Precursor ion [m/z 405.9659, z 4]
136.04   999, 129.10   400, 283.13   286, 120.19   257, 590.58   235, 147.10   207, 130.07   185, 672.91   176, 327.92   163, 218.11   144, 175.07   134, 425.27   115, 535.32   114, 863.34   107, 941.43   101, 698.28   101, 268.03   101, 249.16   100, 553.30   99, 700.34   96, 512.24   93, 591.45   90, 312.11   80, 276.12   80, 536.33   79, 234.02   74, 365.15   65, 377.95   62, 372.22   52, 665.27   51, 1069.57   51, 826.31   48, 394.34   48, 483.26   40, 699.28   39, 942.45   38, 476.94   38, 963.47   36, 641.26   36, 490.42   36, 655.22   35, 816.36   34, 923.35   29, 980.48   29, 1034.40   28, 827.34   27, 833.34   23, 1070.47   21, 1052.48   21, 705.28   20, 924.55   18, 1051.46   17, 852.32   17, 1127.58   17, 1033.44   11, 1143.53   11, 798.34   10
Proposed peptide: IYFQKDKGEFFAK
Match probability: 0.99
Monoisotopic mass: 1619.8348 Da | Mass error: -0.2 ppm | Explained intensity: 57% | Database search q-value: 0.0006 | Precursor neutral mass: 1619.834 Da
Explained peaks: immonium Y 136.04 | y1-H2O 129.10 | immonium F 120.19 | y1 147.10 | y11 2+ 672.91 | y2 218.11 | y9 2+ or b4-NH3 535.32 | y8 941.43 | y6 698.28 | a2 249.16 | y4 512.24 | y7 3+ 276.12 | y3 365.15 | y9 1069.57 | y7 826.31 | y6 13C 699.28 | y8 13C 942.45 | b8-NH3 963.47 | y5 641.26 | b8 980.48 | y7 13C 827.34 | y9 13C 1070.47 | y9-NH3 1052.48

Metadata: The enzyme used for digestion was trypsin. Instrument used: Orbitrap Fusion. Fragmentation used: HCD. MS2 resolution: low (0.5 m/z tolerance).